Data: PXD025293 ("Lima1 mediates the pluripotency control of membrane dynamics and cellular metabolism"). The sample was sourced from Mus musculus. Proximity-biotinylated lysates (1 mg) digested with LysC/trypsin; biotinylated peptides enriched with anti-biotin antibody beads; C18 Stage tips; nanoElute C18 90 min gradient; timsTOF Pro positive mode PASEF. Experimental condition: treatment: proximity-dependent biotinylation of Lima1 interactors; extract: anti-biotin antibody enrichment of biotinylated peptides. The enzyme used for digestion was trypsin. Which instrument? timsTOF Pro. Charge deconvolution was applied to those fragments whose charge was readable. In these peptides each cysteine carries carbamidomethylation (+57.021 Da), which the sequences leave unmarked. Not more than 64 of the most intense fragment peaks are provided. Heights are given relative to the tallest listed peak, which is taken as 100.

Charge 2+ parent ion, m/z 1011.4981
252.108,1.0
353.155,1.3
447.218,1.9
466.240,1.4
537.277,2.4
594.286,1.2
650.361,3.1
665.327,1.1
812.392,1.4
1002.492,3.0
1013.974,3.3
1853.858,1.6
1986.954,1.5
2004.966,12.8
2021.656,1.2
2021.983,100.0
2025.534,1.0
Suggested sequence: NHTLALTDTGSVFAFGENK [very likely, 90%]
Modifications: none; Calculated monoisotopic mass: 2020.9854 Da; Bond coverage: 9 of 18; From protein: Protein RCC2 (Rcc2, Q8BK67); Taxon: Mus musculus; Order taken from the database: N1-H2, T7-V12, G16-K19
Ion assignments: 447.218: y4; 594.286: y5; 665.327: y6; 812.392: y7; 252.108: b2; 353.155: b3; 466.240: b4; 537.277: b5; 650.361: b6; 1002.492: prec-H2O^2; 2021.983: prec